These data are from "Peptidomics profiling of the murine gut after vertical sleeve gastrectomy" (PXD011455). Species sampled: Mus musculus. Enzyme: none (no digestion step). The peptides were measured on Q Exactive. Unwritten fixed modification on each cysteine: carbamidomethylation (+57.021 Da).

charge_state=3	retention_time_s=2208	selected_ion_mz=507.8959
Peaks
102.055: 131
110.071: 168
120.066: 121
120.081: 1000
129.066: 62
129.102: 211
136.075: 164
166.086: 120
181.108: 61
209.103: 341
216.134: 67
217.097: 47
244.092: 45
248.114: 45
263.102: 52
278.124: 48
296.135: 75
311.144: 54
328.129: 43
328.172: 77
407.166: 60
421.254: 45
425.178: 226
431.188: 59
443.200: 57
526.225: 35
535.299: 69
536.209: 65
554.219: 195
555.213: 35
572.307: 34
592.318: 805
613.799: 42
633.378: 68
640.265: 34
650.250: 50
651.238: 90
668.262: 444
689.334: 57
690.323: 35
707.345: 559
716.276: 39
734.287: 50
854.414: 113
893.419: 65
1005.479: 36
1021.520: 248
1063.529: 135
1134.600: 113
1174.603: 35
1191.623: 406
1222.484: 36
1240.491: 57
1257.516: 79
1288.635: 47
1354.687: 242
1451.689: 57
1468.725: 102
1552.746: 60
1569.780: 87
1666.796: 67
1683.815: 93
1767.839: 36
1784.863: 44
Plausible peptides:
1) HASEENFDGNRVF	confident, 99%
Mods: none | Calculated monoisotopic mass: 1520.6644 Da | Mass error: +1.0 ppm | Backbone bonds with an ion: 11 of 12 | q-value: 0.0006 | Species: Mus musculus
Peak identities:
m/z 120.08: immonium F
m/z 592.32: y_5
m/z 707.35: y_6
m/z 668.26: b_6
m/z 209.10: b_2
m/z 425.18: b_4
m/z 554.22: b_5
m/z 110.07: immonium H
m/z 102.06: immonium E
m/z 166.09: y_1
m/z 854.41: y_7
m/z 651.24: b_6-NH3
m/z 1257.52: b_11
m/z 328.17: GNR internal
m/z 296.14: b_3
m/z 535.30: y_4
m/z 536.21: b_5-H2O
m/z 181.11: a_2
m/z 407.17: b_4-H2O
m/z 443.20: DGNR internal
m/z 689.33: y_6-H2O
m/z 1240.49: b_11-NH3
m/z 263.10: FD internal
m/z 650.25: b_6-H2O
m/z 278.12: b_3-H2O
m/z 244.09: EN internal
m/z 421.25: y_3
m/z 690.32: y_6-NH3
m/z 526.23: a_5
m/z 640.27: a_6
Likely interfering peptide: GAITNTNYGICLDSRRSK, 4+, precursor 507.26. Ions: b_2 129.07, y_5 633.38, y_8 1021.52, y_9 1134.60, y_10 1191.62, y_11 1354.69, y_12 1468.73, y_13 1569.78, y_14 1683.82, y_15 1784.86